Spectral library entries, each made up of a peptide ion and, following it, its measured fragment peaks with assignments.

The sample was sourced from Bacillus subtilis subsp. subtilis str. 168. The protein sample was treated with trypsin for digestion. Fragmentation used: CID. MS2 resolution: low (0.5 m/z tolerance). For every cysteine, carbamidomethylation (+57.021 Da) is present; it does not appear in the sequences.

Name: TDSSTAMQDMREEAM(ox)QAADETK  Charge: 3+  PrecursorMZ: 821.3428
1. 492.3/8.8 [y_4+ or b_5+]
2. 563.3/19.1 [y_5+ or b_6+]
3. 634.3/12.2 [y_6+]
4. 685.7/8.7
5. 697.8/8.4 [y_12++]
6. 698.6/15.3
7. 732.3/9.0
8. 737.7/13.2
9. 743.7/12.5
10. 762.4/9.4 [y_7+]
11. 763.6/26.0 [y_13++]
12. 777.5/9.2 [b_14++]
13. 788.8/8.5
14. 789.6/8.1
15. 794.6/10.8
16. 795.5/11.9
17. 800.6/9.5
18. 803.6/33.1
19. 804.5/12.4
20. 809.5/43.4
21. 877.5/8.7
22. 885.1/40.2 [y_15++]
23. 915.3/15.7 [b_16++]
24. 941.7/15.6
25. 950.7/100.0 [y_16++ or b_17++]
26. 951.6/23.2
27. 962.6/10.0
28. 980.7/10.5 [y_9+]
29. 986.2/81.3 [y_17++ or b_18++]
30. 987.0/22.9
31. 1036.8/38.4 [y_18++]
32. 1043.8/10.1 [b_19++]
33. 1080.2/27.9 [y_19++]
34. 1081.3/8.8
35. 1107.9/9.3 [b_20++]
36. 1108.7/12.0
37. 1123.8/70.0 [y_20++]
38. 1124.7/28.3
39. 1159.4/11.8
40. 1181.5/10.8 [y_21++]
Certainty: 0.90
Close rivals: TDSSTAMQDM(ox)REEAMQAADETK 0.05